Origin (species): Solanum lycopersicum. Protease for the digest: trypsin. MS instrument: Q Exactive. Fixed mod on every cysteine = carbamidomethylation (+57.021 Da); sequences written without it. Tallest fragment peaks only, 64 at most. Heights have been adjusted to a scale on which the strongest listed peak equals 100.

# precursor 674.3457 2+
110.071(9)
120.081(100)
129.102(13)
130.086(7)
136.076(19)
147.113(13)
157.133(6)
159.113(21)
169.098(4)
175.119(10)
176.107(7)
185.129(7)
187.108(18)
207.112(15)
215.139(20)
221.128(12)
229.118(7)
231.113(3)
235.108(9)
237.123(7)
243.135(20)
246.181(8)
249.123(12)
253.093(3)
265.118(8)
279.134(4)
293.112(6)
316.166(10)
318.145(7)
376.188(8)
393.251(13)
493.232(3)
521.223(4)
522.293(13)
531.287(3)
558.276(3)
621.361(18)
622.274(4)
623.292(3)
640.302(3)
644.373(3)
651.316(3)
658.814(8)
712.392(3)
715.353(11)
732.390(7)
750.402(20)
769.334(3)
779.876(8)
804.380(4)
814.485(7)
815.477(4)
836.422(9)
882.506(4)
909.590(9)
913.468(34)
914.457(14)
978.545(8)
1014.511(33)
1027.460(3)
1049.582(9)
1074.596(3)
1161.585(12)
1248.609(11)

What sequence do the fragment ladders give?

The precursor ion (m/z 674.3457, charge 2+) has a neutral mass of 1346.677 Da.

Series: y; read from: C-terminus; start: water plus a proton (19.018):
y1 147.113: +128.095 = K
y2 246.181: +99.068 = V
y3 393.251: +147.070 = F
y4 522.293: +129.042 = E
y5 621.361: +99.068 = V
y6 750.402: +129.041 = E
y7 913.468: +163.066 = Y
y8 1014.511: +101.043 = T
y9 1161.585: +147.074 = F
y10 1248.609: +87.024 = S
Interval from the last y ion to the full peptide (MH+): 99.08 = V

The matching peptide is VSFTYEVEFVK; 1346.676 Da is its calculated mass.

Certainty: confident, 99%
Peaks accounted for: 120.081 immonium F, 129.102 y1-H2O, 130.086 y1-NH3, 136.076 immonium Y, 147.113 y1, 159.113 a2, 169.098 b2-H2O, 187.108 b2, 207.112 SF-CO internal, 221.128 FT-CO internal, 229.118 EV internal, 231.113 FT-H2O internal, 235.108 SF internal, 237.123 TY-CO internal, 246.181 y2, 249.123 FT internal, 265.118 TY internal, 293.112 YE internal, 316.166 b3-H2O, 376.188 VEF internal, 393.251 y3, 493.232 TYEV internal, 521.223 YEVE internal, 522.293 y4, 621.361 y5, 732.390 y6-H2O, 750.402 y6, 913.468 y7, 1014.511 y8, 1161.585 y9, 1248.609 y10